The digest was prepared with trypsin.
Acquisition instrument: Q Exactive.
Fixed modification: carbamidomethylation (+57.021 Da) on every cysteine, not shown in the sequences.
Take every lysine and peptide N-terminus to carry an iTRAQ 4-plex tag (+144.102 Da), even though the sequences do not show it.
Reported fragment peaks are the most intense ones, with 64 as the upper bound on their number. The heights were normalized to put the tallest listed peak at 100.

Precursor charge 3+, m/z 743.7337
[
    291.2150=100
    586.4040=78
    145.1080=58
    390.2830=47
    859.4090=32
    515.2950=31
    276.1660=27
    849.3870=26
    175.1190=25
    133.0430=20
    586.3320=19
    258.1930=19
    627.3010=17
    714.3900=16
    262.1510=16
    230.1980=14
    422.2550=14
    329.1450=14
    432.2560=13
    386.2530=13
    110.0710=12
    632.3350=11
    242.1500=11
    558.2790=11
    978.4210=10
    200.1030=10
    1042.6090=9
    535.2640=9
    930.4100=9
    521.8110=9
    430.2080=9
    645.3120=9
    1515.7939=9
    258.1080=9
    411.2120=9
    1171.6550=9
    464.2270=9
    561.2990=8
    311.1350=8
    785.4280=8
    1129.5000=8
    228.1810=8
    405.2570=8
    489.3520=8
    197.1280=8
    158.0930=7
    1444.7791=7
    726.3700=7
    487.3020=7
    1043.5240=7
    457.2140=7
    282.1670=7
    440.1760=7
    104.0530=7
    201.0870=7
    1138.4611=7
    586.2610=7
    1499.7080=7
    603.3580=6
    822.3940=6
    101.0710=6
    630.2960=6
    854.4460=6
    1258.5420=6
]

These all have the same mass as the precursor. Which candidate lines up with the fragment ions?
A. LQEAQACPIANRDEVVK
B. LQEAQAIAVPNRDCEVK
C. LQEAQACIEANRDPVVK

C (LQEAQACIEANRDPVVK). How many b and y ions match? 11 for A, 10 for B and 16 for C.

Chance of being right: 0.99
Annotation: 101.0710 is Imm-Q | 133.0430 is Imm-C(cam) | 145.1080 is tag ion | 197.1280 is internal PV | 200.1030 is internal AQ | 201.0870 is internal EA | 230.1980 is a1 | 258.1080 is internal QE | 258.1930 is b1 | 291.2150 is y1 | 311.1350 is internal QEA-18 | 329.1450 is internal QEA | 386.2530 is b2 | 390.2830 is y2 | 457.2140 is internal ANRD | 487.3020 is a3 | 489.3520 is y3 | 515.2950 is b3 | 521.8110 is y8(2+) | 586.3320 is b4 | 586.4040 is y4 | 714.3900 is b5 | 785.4280 is b6 | 822.3940 is b13(2+) | 1042.6090 is y8 | 1171.6550 is y9 | 1444.7791 is y11 | 1515.7939 is y12